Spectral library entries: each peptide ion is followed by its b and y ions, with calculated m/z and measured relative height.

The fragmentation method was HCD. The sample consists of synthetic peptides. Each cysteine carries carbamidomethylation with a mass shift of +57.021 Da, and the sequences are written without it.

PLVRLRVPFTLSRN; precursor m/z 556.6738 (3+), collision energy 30
133.061 100 y1+
211.144 22 b2+
368.253 60 b6++
376.194 13 y3+
417.727 23 y7++
417.787 24 b7++
489.278 26 y4+
590.326 29 y5+
646.914 13 b11++
690.430 16 b12++
834.447 39 y7+

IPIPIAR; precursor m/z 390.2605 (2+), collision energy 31
175.119 7 y1+
211.144 28 b2+
228.650 13 y4++
246.156 2 y2+
285.192 1 y5++
324.228 1 b3+
333.719 2 y6++
359.240 3 y3+
456.293 100 y4+
569.377 13 y5+
666.430 21 y6+

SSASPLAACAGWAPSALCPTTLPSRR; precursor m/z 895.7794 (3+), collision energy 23
175.071 7 b2+
175.119 5 y1+
333.140 13 b4+
430.193 3 b5+
464.272 6 y8++
543.277 3 b6+
544.287 5 y9++
614.314 8 b7+
728.390 15 y13++
763.909 12 y14++
845.382 4 b9+
856.949 8 y15++
885.459 27 y16++
920.978 21 y17++
1000.993 41 y18++
1036.512 50 y19++
1072.030 37 y20++
1128.572 8 y21++
1177.099 100 y22++
1256.133 9 y24++

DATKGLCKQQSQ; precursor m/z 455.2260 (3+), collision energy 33
147.076 100 y1+
187.071 31 b2+
234.108 23 y2+
288.119 4 b3+
501.755 5 b9++
538.779 6 y9++
586.320 9 b6+
589.303 24 y10++
618.321 10 y5+
624.822 7 y11++
746.350 6 b7+
948.457 6 y8+

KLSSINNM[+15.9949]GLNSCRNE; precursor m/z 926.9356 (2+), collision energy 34
148.060 4 y1+
242.186 38 b2+
329.218 27 b3+
416.250 16 b4+
418.204 24 y3+
529.334 30 b5+
578.235 31 y4+
643.377 19 b6+
665.267 50 y5+
757.420 10 b7+
779.310 78 y6+
796.388 5 b14++
853.409 10 b15++
892.394 24 y7+
904.456 6 b8+
949.416 100 y8+
1074.561 8 b10+
1096.451 19 y9+
1210.494 19 y10+
1324.537 31 y11+
1437.621 5 y12+
1524.653 5 y13+

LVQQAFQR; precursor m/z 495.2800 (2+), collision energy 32
175.119 15 y1+
213.160 23 b2+
261.145 1 y4++
303.178 17 y2+
325.174 1 y5++
341.218 7 b3+
389.204 5 y6++
438.738 2 y7++
450.246 22 y3+
469.277 1 b4+
521.283 42 y4+
540.314 1 b5+
649.342 55 y5+
687.382 1 b6+
777.400 100 y6+
876.469 10 y7+

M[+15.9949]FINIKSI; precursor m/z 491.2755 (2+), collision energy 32
132.102 36 y1+
219.134 97 y2+
295.111 73 b2+
347.229 100 y3+
408.195 73 b3+
460.313 22 y4+
522.238 35 b4+
574.356 62 y5+
635.322 33 b5+
687.440 47 y6+
834.508 14 y7+
850.449 7 b7+

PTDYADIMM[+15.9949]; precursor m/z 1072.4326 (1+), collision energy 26
166.053 5 y1+
199.108 2 b2+
297.094 14 y2+
314.135 18 b3+
410.178 4 y3+
477.198 13 b4+
525.205 7 y4+
548.235 24 b5+
596.242 8 y5+
663.262 100 b6+
759.305 6 y6+
776.346 66 b7+
907.387 31 b8+

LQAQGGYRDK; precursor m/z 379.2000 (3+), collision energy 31
147.113 10 y1+
242.150 13 b2+
262.140 5 y2+
319.666 3 y5++
348.177 16 y6++
412.206 11 y7++
418.241 4 y3+
447.725 36 y8++
511.754 6 y9++
581.304 9 y4+
638.326 13 y5+
695.347 100 y6+
823.406 16 y7+
894.443 5 y8+

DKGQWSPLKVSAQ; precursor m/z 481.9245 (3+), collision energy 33
147.076 100 y1+
215.108 1 b4++
218.114 8 y2+
244.129 12 b2+
301.151 3 b3+
305.146 3 y3+
308.148 7 b5++
351.664 7 b6++
371.727 39 y7++
404.214 3 y4+
429.209 23 b4+
532.309 23 y5+
570.314 26 b10++
600.822 2 y11++
613.830 2 b11++
615.289 22 b5+
645.393 13 y6+
649.349 10 b12++
702.321 12 b6+
742.446 61 y7+
912.457 3 b8+